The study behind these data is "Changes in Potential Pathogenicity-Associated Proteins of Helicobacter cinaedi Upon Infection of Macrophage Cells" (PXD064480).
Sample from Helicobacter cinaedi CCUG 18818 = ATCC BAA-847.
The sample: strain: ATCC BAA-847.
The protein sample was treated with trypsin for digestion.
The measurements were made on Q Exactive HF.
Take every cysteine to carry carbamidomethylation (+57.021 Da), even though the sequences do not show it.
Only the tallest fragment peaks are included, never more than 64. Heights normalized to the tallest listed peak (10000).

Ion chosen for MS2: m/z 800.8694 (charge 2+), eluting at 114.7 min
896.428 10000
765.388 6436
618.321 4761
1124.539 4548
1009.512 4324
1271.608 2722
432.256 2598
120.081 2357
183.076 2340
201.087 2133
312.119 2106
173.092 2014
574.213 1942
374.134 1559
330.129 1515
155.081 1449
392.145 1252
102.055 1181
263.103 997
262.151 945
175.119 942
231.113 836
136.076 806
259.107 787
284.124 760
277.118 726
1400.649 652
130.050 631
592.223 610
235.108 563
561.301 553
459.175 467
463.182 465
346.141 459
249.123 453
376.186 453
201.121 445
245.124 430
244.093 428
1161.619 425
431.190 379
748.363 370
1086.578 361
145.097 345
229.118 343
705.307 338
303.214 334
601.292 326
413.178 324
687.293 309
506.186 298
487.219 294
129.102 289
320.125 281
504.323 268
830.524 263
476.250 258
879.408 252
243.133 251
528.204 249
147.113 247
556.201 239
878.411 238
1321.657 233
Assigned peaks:
102.055: a1
120.081: immonium F
173.092: a2
175.119: y1
183.076: b2-H2O
201.087: b2
229.118: int(DI)
235.108: int(FD-CO)
244.093: int(GEG)
245.124: y2-NH3
249.123: int(EF-CO)
259.107: int(EF-H2O)
262.151: y2
263.103: int(FD)
277.118: int(EF)
312.119: b3-H2O
330.129: b3
374.134: int(EFD-H2O)
376.186: int(FDI)
392.145: int(EFD)
432.256: y4
463.182: int(AEFD)
561.301: y5
574.213: b5-H2O
592.223: b5
601.292: y6-NH3
618.321: y6
687.293: b6-H2O
705.307: b6
748.363: y7-NH3
765.388: y7
878.411: y8-H2O
879.408: y8-NH3
896.428: y8
1009.512: y9
1124.539: y10
1271.608: y11
1400.649: y12
Leading candidate: EAEFDIMFGEGISR, probability 0.99
PTMs: none
Formula: C70H105N17O24S
Mass error: +0.2 ppm
Matched intensity: 85%
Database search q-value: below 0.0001
Protein match: Protein RecA (recA, A0AAI8ML62)
Order not shown by the fragments: E1-A2, G11-I12